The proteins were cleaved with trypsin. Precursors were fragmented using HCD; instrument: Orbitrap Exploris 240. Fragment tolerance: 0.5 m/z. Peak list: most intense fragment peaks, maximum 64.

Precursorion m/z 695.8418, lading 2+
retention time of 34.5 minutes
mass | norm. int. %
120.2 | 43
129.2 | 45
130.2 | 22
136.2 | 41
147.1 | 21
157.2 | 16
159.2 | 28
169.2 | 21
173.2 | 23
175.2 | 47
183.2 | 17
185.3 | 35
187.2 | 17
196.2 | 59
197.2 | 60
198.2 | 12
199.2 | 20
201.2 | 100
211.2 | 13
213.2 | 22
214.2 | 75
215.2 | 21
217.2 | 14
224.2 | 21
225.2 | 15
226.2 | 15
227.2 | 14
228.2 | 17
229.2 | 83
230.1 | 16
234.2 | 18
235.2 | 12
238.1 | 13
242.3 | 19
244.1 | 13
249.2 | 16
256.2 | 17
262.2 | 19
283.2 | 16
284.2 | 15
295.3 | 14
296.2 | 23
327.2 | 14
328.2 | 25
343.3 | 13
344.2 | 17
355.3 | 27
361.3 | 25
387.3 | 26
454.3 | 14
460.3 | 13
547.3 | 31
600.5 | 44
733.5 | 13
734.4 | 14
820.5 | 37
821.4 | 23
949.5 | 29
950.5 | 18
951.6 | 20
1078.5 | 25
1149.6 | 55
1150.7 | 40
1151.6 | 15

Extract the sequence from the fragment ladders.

The precursor sits at m/z 695.8418 with charge 2+, so the neutral mass is 1389.669 Da.

In the y series, reading runs from the C-terminus and begins at water plus a proton (19.018):
y1 175.2: +156.2 = R
y2 361.3: +186.1 = W
y3 460.3: +99.0 = V
y4 547.3: +87.0 = S
y5 733.5: +186.2 = W
y6 820.5: +87.0 = S
y7 949.5: +129.0 = E
y8 1078.5: +129.0 = E
y9 1149.6: +71.1 = A
Whole peptide (MH+) minus the last y ion: 241.1 = possibly K/Q + L/I (order not shown)

What the steps support is (241.1 Da)AEESWSVWR; they leave the rest open.

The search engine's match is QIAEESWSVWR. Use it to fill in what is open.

QI accounts for the 241.1 gap (calc. 241.143).
Whole peptide: calculated 1389.668 Da, measured 1389.669.

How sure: secure
Peak identities:
- y1-H2O+, 157.2
- W immonium, 159.2
- y1+, 175.2
- a2+, 214.2
- b2-H2O+, 224.2
- b2+, 242.3
- b3-H2O+, 295.3
- b3-NH3+, 296.2
- y2-H2O+, 343.3
- y2-NH3+, 344.2
- y2+, 361.3
- y3+, 460.3
- y4+, 547.3
- y5+, 733.5
- y6+, 820.5
- y6+ iso1, 821.4
- y7+, 949.5
- y7+ iso1, 950.5
- y8+, 1078.5
- y9+, 1149.6
- y9+ iso1, 1150.7